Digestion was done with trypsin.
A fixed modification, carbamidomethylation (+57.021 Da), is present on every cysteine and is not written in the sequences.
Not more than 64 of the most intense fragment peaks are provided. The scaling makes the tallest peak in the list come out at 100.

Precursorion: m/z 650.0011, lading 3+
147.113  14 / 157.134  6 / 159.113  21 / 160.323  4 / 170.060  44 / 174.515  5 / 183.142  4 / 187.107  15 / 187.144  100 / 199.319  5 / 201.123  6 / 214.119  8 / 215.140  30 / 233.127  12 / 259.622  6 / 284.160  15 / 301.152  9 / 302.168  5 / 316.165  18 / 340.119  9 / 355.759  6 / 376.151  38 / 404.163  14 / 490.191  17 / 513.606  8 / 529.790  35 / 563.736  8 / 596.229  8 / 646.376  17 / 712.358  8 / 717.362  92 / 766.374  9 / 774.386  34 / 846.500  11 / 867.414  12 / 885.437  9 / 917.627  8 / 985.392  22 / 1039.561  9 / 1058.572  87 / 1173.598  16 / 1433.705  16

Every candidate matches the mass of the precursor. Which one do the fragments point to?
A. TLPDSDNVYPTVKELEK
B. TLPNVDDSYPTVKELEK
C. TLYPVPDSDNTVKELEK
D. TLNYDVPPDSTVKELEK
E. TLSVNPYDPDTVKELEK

Option E. Matched b and y fragment ions: 4 for A, 5 for B, 4 for C, 4 for D and 11 for E.

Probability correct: 99%
Matched peaks:
mz,ion
187.144,a2
717.362,y12++
1058.572,y9
376.151,internal PYD
529.790,y9++
774.386,y13++
215.140,b2
159.113,internal SV-CO
646.376,y5
490.191,internal NPYD
1173.598,y10
1433.705,y12
187.107,internal SV
284.160,b3-H2O
147.113,y1
846.500,y7
301.152,internal SVN
214.119,internal VN
201.123,internal LS
302.168,b3